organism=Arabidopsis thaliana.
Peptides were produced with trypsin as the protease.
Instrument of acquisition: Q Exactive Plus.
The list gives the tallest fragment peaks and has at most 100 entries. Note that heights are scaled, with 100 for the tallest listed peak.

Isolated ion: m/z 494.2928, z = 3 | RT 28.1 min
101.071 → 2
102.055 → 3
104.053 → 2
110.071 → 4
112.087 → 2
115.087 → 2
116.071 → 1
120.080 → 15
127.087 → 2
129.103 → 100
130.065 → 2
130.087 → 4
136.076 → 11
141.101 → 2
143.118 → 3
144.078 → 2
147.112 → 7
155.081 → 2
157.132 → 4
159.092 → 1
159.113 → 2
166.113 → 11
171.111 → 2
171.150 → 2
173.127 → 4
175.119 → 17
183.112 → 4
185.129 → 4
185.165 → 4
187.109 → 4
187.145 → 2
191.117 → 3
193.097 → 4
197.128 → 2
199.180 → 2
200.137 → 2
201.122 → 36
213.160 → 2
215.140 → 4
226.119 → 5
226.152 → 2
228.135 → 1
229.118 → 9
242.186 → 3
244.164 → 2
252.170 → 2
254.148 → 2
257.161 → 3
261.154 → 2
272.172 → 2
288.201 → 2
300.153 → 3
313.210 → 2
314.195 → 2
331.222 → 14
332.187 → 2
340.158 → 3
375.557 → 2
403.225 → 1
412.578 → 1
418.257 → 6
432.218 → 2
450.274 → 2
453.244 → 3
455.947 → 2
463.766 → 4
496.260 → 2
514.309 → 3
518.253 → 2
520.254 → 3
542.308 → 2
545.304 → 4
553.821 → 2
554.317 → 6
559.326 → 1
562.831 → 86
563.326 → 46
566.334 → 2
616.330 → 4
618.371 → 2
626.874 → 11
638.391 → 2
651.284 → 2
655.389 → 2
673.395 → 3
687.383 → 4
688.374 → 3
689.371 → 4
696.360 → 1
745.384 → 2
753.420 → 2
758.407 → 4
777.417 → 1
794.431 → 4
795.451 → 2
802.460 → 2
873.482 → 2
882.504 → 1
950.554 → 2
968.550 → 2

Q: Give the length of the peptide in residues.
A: 12 residues long.

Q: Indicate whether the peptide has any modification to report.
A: None to report.

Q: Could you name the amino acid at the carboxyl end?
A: It is arginine (R).

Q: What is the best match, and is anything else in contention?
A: DLKPQNLLIDRR
Confidence in the match: 99%

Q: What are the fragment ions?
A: y9^2 at 562.831, a2 at 201.122, y1 at 175.119, y2 at 331.222, y10^2 at 626.874, y2^2 at 166.113, b2 at 229.118, y10^3 at 418.257, y9-NH3^2 at 554.317, internal-PQNL at 453.244, y8^2 at 514.309, y4-NH3 at 542.308, y9-H2O^2 at 553.821, y9^3 at 375.557, y10-NH3^2 at 618.371, imm Q at 101.071, y2-H2O at 313.210, imm R-NH3 at 112.087, internal-PQNLL at 566.334, y11^3 at 455.947, y5-NH3 at 655.389, y2-NH3 at 314.195, y7^2 at 450.274, y7-NH3 at 882.504, b6 at 696.360, y4 at 559.326
Probably mixed in: DLAAAIEAGR [z=2] - b3 at 300.153, y4 at 432.218, y5 at 545.304, y7 at 687.383